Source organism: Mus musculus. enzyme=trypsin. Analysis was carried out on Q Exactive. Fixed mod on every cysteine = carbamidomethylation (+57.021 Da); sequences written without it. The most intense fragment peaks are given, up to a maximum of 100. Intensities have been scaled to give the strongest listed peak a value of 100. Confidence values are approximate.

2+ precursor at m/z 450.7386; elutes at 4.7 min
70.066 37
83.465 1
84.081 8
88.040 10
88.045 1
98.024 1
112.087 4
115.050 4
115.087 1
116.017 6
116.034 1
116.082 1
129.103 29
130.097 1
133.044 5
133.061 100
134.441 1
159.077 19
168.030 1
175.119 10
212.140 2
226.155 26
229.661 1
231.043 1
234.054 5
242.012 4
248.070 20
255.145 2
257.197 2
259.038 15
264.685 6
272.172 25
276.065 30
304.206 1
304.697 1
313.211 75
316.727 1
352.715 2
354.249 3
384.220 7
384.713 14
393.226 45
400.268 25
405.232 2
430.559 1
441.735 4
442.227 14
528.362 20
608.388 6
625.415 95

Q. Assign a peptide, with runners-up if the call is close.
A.
1. DCPKKPR - 99%

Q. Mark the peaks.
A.
175.119 → y1
272.172 → y2
400.268 → y3
528.362 → y4
264.685 → y4++
625.415 → y5
313.211 → y5++
393.226 → y6++
276.065 → b2
255.145 → y2-NH3
608.388 → y5-NH3
304.697 → y5-NH3++
384.713 → y6-NH3++
88.040 → a1
248.070 → a2
441.735 → p-H2O++
442.227 → p-NH3++
226.155 → int. PK
257.197 → int. KK
354.249 → int. PKK
70.066 → imm. P
84.081 → imm. K-NH3
112.087 → imm. R-NH3
133.044 → imm. C(cam)

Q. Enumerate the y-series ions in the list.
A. y1, y2, y3, y4, y5 and y6.